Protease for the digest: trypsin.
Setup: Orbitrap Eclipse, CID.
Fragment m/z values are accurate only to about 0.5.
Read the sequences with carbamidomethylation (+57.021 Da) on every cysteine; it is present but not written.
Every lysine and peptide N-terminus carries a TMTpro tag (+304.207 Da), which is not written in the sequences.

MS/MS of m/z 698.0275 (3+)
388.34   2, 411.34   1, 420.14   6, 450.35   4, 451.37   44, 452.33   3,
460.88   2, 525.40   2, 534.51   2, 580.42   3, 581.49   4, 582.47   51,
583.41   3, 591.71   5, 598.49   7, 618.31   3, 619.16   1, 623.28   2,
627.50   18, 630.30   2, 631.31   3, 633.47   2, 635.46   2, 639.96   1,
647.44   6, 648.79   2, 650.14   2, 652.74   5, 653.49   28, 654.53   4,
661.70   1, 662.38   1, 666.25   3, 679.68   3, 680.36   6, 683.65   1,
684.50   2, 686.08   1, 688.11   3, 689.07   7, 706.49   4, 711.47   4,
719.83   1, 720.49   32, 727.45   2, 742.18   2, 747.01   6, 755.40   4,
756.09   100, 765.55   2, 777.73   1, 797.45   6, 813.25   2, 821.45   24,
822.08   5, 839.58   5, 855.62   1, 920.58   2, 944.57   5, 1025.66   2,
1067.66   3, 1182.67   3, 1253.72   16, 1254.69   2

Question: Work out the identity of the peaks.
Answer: 451.37: y1 | 452.33: y1 isotope | 460.88: b6++ | 525.40: b7-H2O++ | 582.47: y2 | 583.41: y2 isotope | 627.50: b9++ | 635.46: y3-H2O | 653.49: y3 | 654.53: y3 isotope | 711.47: b10-H2O++ | 720.49: b10++ | 747.01: b11-H2O++ | 756.09: b11++ | 821.45: b12++ or y4-H2O | 839.58: y4 | 920.58: b6 | 1025.66: y6 | 1067.66: b7 | 1182.67: b8 | 1253.72: b9 | 1254.69: b9 isotope

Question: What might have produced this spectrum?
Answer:
* DVENGTFDAWAMK (confident)

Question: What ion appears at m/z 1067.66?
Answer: The peak at m/z 1067.66 is assigned to b7, which represents the first 7 residues (DVENGTF), charge 1+.

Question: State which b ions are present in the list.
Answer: b6, b7, b8, b9, b10 and b11.

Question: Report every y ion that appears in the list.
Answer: y1, y2, y3, y4 and y6.